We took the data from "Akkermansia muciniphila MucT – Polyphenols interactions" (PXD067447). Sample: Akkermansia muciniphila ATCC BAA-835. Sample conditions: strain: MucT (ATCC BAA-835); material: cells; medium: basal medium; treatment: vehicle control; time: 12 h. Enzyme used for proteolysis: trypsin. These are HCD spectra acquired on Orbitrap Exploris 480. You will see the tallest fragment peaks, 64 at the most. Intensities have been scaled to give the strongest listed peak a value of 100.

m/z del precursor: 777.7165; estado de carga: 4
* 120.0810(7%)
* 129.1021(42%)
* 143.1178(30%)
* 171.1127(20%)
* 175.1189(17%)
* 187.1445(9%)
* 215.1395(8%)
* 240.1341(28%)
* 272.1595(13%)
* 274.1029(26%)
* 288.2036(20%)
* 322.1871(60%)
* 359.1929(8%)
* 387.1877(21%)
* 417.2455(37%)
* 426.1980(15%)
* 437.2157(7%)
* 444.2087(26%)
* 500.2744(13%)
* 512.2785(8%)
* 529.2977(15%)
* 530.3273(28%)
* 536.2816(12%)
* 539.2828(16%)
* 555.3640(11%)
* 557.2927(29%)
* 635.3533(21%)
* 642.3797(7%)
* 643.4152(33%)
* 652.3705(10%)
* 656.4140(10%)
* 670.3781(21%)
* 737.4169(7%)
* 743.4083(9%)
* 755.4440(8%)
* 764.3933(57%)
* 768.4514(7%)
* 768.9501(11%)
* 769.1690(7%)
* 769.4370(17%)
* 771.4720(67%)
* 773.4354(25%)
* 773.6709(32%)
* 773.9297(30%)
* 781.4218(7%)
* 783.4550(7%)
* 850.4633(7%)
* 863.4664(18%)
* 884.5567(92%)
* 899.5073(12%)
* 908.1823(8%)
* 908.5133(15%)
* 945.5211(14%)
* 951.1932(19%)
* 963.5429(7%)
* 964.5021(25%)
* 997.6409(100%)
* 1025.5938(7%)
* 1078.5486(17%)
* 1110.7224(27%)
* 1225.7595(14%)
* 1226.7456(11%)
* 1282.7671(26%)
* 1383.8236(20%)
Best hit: EHINPALGILPFQALKIAVALELTGPLLR
Probability: 0.60
Runners-up: none
Identified fragments:
120.08 → imm. F
175.12 → y1
288.20 → y2
555.36 → y5
656.41 → y6
945.52 → b9
Likely co-fragmented peptide: GITGDILLQLLELR [z=2] - b2 171.11, b3 272.16, y3 417.25, b5 444.21, b6 557.29, y5 643.42, b7 670.38, y6 771.47, y7 884.56, y8 997.64, y9 1110.72, y10 1225.76, y12 1383.82